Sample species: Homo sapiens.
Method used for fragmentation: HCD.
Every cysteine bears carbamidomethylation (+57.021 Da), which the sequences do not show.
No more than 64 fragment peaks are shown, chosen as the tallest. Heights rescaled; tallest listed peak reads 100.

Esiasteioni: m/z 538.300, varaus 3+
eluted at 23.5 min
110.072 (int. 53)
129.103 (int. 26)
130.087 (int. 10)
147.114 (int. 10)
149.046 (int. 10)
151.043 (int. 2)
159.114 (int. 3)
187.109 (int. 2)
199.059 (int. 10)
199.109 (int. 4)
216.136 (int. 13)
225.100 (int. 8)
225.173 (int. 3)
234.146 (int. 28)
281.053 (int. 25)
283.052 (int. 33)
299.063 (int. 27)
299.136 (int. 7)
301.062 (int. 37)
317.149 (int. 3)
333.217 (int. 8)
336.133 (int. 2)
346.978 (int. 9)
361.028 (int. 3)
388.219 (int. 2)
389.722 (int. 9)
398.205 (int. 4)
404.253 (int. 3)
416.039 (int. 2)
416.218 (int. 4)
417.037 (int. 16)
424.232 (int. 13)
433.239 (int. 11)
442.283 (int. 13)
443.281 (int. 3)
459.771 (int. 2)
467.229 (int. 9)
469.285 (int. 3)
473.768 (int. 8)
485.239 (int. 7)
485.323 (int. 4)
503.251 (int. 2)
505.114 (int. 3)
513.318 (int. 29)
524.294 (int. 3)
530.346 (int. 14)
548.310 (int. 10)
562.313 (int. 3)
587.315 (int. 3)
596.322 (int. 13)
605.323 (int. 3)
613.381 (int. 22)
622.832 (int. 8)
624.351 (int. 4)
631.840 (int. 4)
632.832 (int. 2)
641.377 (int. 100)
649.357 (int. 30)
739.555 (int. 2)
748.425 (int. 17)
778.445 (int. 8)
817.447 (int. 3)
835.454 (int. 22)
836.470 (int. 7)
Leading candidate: RITAAQHSVTGSAVSK
Confidence: near certain, 99%
Mods: none
Elemental formula: C67H117N23O23
Share of listed intensity explained: 65%
Backbone bonds with an ion: 11 of 15
Neutral mass: 1611.878 Da
Order taken from the database: R1-A4, G11-S12
Ions assigned:
- 110.072: imm(H)
- 129.103: y_1-H2O
- 130.087: y_1-NH3
- 147.114: y_1
- 159.114: SV-CO internal
- 187.109: SV internal
- 216.136: y_2-H2O
- 225.100: HS internal
- 234.146: y_2
- 317.149: TGSA internal
- 333.217: y_3
- 389.722: b_7^2
- 404.253: y_4
- 424.232: b_8-H2O^2
- 433.239: b_8^2
- 442.283: b_4
- 473.768: b_9-H2O^2
- 485.323: a_5
- 513.318: b_5
- 524.294: b_10-H2O^2
- 548.310: y_6
- 596.322: b_12-H2O^2
- 605.323: b_12^2
- 613.381: a_6
- 624.351: b_6-NH3
- 631.840: b_13-H2O^2
- 641.377: b_6
- 649.357: y_7
- 748.425: y_8
- 778.445: b_7
- 817.447: y_9-H2O
- 835.454: y_9